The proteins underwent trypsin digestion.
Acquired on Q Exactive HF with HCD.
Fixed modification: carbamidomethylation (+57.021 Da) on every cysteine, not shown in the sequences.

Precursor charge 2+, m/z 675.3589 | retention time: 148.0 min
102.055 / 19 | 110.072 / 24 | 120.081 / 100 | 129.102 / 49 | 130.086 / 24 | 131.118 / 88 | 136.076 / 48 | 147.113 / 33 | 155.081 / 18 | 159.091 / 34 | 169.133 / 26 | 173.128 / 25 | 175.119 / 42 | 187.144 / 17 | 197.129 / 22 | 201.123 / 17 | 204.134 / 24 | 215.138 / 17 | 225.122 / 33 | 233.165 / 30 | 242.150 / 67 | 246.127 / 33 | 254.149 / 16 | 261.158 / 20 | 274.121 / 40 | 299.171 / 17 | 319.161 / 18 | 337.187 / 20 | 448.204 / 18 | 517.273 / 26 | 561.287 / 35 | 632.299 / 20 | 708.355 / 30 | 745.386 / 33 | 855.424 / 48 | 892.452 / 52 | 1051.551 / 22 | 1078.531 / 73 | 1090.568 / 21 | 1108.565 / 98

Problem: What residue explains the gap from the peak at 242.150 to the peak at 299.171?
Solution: The residue mass of glycine (G) is 57.021, which matches the gap of 57.021.

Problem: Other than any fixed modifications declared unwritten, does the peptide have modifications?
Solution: None to report.

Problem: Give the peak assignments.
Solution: 102.055 (imm. E), 120.081 (imm. F), 129.102 (y1-H2O), 130.086 (y1-NH3), 147.113 (y1), 155.081 (internal GP), 169.133 (internal PV-CO), 197.129 (internal PV), 204.134 (y2), 225.122 (b2-NH3), 233.165 (internal FL-CO), 242.150 (b2), 254.149 (internal GPV), 261.158 (internal FL), 299.171 (b3), 319.161 (y3), 448.204 (y4), 517.273 (y9-H2O++), 561.287 (y5), 708.355 (y6), 855.424 (y7), 1051.551 (y9), 1108.565 (y10)

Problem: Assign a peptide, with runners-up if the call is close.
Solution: IQGPVFFLEDGK
Confidence in the match: 99%
Other possibilities: none found
Apparently also in the isolation window: LCWFLDEAAAR/2 at m/z 676.33, with 175.119 (y1), 274.121 (b2), 632.299 (y6), 745.386 (y7), 892.452 (y8), 1078.531 (y9)